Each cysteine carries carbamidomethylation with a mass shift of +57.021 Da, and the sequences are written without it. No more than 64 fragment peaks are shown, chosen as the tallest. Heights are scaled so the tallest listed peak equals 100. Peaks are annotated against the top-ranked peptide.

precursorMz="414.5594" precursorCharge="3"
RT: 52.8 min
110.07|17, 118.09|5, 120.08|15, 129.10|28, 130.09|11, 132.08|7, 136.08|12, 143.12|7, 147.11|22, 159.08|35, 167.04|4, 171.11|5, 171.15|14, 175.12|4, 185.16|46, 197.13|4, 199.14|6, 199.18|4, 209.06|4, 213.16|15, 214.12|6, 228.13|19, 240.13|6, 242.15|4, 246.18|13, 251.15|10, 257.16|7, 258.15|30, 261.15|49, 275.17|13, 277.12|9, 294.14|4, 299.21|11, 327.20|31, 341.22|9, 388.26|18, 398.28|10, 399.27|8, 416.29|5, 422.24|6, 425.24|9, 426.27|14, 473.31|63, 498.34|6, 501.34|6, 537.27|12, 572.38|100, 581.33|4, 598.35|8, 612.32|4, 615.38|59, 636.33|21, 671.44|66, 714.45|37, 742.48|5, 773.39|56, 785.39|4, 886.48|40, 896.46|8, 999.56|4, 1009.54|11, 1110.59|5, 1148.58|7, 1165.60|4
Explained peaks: [(110.07, "imm. H"), (120.08, "imm. F"), (129.10, "y1-H2O"), (130.09, "y1-NH3"), (147.11, "y1"), (257.16, "y2-H2O"), (258.15, "y2-NH3"), (275.17, "y2"), (422.24, "y3"), (537.27, "y4"), (636.33, "y5"), (773.39, "y6"), (886.48, "y7"), (999.56, "y8"), (1110.59, "y9-NH3")]
Peptide: NQILHVDFQK (99%)
Modifications: none
Molecular formula: C56H88N16O16
Share of listed intensity explained: 26%
Observed mass: 1240.656 Da
Residues whose order the peaks leave open: N1-Q2

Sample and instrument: The digestion used trypsin. Source instrument: Orbitrap Exploris 480.